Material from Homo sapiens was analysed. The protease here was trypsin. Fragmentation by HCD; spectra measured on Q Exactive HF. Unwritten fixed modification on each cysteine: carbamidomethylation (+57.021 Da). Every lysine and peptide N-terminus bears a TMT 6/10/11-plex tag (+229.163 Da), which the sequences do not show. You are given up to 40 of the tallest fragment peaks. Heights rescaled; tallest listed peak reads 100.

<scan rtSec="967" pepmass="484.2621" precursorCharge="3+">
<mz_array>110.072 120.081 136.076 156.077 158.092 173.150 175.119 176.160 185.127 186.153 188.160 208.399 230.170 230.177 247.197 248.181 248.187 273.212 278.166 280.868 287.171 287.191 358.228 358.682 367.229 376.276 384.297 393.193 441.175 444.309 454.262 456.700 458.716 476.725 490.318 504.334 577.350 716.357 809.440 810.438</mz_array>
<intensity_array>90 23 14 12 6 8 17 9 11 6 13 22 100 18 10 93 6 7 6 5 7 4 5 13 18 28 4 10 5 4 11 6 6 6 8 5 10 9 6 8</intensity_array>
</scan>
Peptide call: HSFDSASNK, 99%
Mods: only the fixed ones | Formula: C57[13C]8H101N15[15N]2O20 | Monoisotopic mass: 1449.7618 Da | Explained intensity: 49% | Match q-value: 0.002 | From protein: N-acetyltransferase ESCO1 (ESCO1, Q5FWF5) | Residues: 502-510 | Protein's organism: Homo sapiens | Residues the ladder does not order: F3-D4, S5-A6
Annotation: 110.072 = immonium H, 120.081 = immonium F, 230.170 = whole tag, 358.682 = b4^2, 367.229 = b1, 376.276 = y1, 393.193 = b5-18^2, 454.262 = b2, 490.318 = y2, 577.350 = y3, 716.357 = b4